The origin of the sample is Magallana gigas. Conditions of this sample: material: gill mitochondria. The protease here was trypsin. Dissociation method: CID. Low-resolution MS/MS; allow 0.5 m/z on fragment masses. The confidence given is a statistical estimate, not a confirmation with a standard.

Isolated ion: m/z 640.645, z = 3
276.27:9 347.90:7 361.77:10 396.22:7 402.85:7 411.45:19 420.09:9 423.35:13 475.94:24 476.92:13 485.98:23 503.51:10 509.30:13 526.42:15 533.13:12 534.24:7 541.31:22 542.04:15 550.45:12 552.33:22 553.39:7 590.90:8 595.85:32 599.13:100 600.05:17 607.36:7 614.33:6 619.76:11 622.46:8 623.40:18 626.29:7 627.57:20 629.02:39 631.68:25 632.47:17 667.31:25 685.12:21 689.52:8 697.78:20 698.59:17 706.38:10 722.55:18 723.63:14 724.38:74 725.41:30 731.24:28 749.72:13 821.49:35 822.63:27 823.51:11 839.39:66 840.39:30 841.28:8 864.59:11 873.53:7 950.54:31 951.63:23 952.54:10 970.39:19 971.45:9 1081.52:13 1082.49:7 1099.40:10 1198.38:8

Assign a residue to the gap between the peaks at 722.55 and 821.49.
Observed 98.94, residue mass 99.07, matched to valine (V).

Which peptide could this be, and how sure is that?
IKVANPVVEMDGDEM[+15.9949]TR (0.99)

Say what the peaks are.
b11^2 = 599.13, y6 = 724.38, y7 = 839.39, b8 = 821.49, b9 = 950.54, y6 M+1 = 725.41, y7 M+1 = 840.39, y5 = 667.31, b9^2 = 475.94, y8^2 = 485.98, b9 M+1 = 951.63, b10^2 or y9-H2O^2 = 541.31, y4 = 552.33, b13^2 = 685.12, b12^2 = 627.57, y12^2 = 697.78, y8 = 970.39, b8^2 = 411.45, b6 = 623.40, b7 = 722.55, b5 = 526.42, y3 = 423.35, b5-NH3 = 509.30, b14^2 = 749.72, y9^2 = 550.45, b16-H2O^2 = 864.59, y9 = 1099.40, b7^2 = 361.77, y6-H2O = 706.38, y8 M+1 = 971.45, y2 = 276.27, y10 = 1198.38, b16^2 = 873.53, y4 M+1 = 553.39